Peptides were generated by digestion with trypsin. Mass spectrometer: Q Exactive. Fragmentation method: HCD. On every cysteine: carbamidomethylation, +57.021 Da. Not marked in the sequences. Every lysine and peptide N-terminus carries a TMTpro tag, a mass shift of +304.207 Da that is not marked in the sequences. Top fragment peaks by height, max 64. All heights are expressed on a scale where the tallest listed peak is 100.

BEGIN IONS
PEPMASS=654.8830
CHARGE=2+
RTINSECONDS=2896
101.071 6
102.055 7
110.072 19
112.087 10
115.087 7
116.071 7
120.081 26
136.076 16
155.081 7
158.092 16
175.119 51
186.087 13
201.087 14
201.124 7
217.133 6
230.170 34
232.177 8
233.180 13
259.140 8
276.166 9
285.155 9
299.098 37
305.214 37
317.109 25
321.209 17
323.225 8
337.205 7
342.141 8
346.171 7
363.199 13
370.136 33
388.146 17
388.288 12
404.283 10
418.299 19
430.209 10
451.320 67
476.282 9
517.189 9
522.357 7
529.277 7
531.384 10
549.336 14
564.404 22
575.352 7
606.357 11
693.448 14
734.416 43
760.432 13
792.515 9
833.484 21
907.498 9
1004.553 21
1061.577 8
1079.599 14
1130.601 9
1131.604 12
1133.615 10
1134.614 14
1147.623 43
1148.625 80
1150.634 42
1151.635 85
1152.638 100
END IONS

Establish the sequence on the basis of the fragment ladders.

In neutral form, the 2+ precursor at m/z 654.8830 has a mass of 1307.751 Da.

y series, read from the C-terminus, beginning at water plus a proton (19.018):
y1 175.119: +156.101 = R
y2 276.166: +101.047 = T
y3 363.199: +87.033 = S
y4 476.282: +113.083 = L/I
y5 575.352: +99.070 = V
y7 760.432: +185.080 = a mass that would fit A + N, or G + Q
y8 907.498: +147.066 = F
Gap from the last y ion to MH+: 401.26 = P with the terminal +304.21

The b-ion series, read from the N-terminus, with a start of 1.007 (one proton):
b2 549.336: +548.329 = a mass that would fit F + P, or L/I + M, after taking off the terminal +304.21
b3 606.357: +57.021 = G
b4 734.416: +128.059 = Q
b5 833.484: +99.068 = V

Calculated mass 1307.752 Da; matched peptide PFGQVISTR. Telling L from I takes more than these masses.

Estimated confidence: 0.99
Annotation:
m/z 175.12: y1
m/z 276.17: y2
m/z 363.20: y3
m/z 476.28: y4
m/z 575.35: y5
m/z 760.43: y7
m/z 907.50: y8
m/z 549.34: b2
m/z 606.36: b3
m/z 734.42: b4
m/z 833.48: b5
m/z 158.09: y1-17
m/z 259.14: y2-17
m/z 346.17: y3-17
m/z 285.16: internal GQV
m/z 101.07: Imm-Q
m/z 112.09: Imm-R-17
m/z 120.08: Imm-F
m/z 305.21: whole tag